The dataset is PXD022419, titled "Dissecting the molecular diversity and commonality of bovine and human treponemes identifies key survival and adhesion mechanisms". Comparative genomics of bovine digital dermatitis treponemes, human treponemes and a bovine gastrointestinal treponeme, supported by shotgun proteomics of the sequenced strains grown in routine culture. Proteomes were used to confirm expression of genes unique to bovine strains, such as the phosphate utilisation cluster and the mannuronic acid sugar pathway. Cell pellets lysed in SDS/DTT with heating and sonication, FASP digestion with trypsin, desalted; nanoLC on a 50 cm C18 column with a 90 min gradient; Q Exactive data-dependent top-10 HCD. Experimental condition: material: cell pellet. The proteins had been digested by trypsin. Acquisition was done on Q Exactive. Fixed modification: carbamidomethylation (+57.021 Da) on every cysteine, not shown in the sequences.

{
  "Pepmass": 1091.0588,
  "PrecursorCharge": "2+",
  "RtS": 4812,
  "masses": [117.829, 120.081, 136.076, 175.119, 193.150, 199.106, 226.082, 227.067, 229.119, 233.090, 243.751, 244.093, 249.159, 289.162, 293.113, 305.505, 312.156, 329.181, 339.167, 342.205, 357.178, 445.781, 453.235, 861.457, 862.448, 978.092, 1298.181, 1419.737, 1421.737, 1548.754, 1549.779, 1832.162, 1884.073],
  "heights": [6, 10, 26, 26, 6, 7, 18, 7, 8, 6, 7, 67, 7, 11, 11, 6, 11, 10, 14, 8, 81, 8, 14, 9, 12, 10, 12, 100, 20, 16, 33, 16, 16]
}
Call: QDILYEPLNAYLCTVVGGR, strong, 90%
Mass error: +4.3 ppm
Cleavages seen: 6 of 18
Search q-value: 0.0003
Protein match: Aldehyde oxidase/xanthine dehydrogenase a/b hammerhead domain-containing protein (HMPREF9195_01260, A0AA87TGM8)
Fragment matches: 136.08 immonium Y | 175.12 y1 | 226.08 b2-H2O | 227.07 b2-NH3 | 229.12 int DI | 244.09 b2 | 289.16 y3 | 293.11 int YE | 329.18 a3 | 339.17 b3-H2O | 342.21 int DIL | 357.18 b3 | 453.24 b4-NH3 | 861.46 y8 | 1419.74 y13